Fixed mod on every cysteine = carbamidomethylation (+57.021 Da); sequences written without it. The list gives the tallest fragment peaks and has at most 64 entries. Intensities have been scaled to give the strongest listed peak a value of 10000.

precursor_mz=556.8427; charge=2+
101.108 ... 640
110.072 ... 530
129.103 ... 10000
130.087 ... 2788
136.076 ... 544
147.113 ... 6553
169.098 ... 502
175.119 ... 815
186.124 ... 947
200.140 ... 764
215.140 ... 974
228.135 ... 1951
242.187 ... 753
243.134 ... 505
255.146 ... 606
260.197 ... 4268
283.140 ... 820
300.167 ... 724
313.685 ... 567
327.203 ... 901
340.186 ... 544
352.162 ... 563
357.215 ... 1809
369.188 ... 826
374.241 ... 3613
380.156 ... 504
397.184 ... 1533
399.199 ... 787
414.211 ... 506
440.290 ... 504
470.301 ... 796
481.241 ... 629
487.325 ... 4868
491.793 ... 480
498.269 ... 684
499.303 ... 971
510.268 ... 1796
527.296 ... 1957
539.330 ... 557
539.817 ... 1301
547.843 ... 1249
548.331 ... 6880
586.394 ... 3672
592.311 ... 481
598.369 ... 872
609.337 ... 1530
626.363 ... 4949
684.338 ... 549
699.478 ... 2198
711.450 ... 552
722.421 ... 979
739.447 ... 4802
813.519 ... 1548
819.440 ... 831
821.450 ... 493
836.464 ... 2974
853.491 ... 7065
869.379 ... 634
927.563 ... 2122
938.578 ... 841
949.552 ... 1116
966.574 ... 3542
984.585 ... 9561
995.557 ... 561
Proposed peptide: KGNNLVLNLK
Match probability: 99%
Modified residues: none
Chemical formula: C49H89N15O14
Monoisotopic mass: 1111.6713 Da
Precursor mass error: -0.4 ppm
Matched intensity: 89%
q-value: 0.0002
Neutral mass: 1111.671 Da
Residues whose order the peaks leave open: none
Peak identities:
mz,ion
101.11,a1
129.10,y1-H2O
130.09,y1-NH3
147.11,y1
169.10,b2-NH3
186.12,b2
200.14,int(NL-CO)
228.14,int(NL)
242.19,y2-H2O
255.15,b5-H2O^2
260.20,y2
283.14,b3-NH3
300.17,b3
313.69,b6^2
327.20,int(NLV)
357.22,y3-NH3
374.24,y3
397.18,b4-NH3
399.20,int(GNNL)
414.21,b4
440.29,int(NLVL)
470.30,y4-NH3
487.33,y4
499.30,a5
510.27,b5-NH3
527.30,b5
547.84,p-H2O^2
548.33,p-NH3^2
586.39,y5
598.37,a6
609.34,b6-NH3
626.36,b6
699.48,y6
711.45,a7
722.42,b7-NH3
739.45,b7
813.52,y7
836.46,b8-NH3
853.49,b8
927.56,y8
938.58,a9
949.55,b9-NH3
966.57,b9
984.59,y9

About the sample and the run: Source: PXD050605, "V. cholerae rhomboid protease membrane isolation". The biological source of the sample is Vibrio cholerae O1 biovar El Tor str. N16961. Sample conditions: strain: N16961; material: membrane fraction; fraction: gel band 10. Digestion protease: trypsin. Recorded on Orbitrap Fusion Lumos.